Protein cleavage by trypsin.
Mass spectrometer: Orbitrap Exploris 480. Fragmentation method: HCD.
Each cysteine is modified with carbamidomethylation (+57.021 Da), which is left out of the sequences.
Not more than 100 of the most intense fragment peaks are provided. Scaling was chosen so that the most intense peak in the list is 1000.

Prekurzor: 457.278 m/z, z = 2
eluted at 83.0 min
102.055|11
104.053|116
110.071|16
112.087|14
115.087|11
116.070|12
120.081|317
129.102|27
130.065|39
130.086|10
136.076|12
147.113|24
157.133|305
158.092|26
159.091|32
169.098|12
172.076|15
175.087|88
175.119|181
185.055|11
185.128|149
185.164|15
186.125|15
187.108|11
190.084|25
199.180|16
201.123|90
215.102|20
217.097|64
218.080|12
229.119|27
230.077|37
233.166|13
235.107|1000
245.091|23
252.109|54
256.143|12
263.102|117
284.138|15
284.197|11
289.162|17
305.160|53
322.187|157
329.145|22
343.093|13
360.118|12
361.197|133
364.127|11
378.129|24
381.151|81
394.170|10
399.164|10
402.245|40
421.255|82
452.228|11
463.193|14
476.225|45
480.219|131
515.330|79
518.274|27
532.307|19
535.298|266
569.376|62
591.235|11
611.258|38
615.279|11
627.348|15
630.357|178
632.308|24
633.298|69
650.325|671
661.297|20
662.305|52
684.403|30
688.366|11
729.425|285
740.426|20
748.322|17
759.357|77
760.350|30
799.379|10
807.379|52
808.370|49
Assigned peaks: 175.119 [y1 +R]; 289.162 [y2 +N]; 402.245 [y3 +L]; 515.330 [y4 +I]; 630.357 [y5 +D]; 729.425 [y6 +V]; 185.128 [b2 +AI]; 284.197 [b3 +V]; 158.092 [y1-NH3]; 157.133 [a2]; 112.087 [imm. R-NH3]
Top candidate: AIVDILNR
Match confidence: 0.99
Elemental formula: C40H72N12O12
Theoretical neutral mass: 912.5393 Da
Explained intensity: 21%
Bonds covered: 6 of 7
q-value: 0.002
Cleavage: one end was not made by the enzyme
Order not shown by the fragments: A1-I2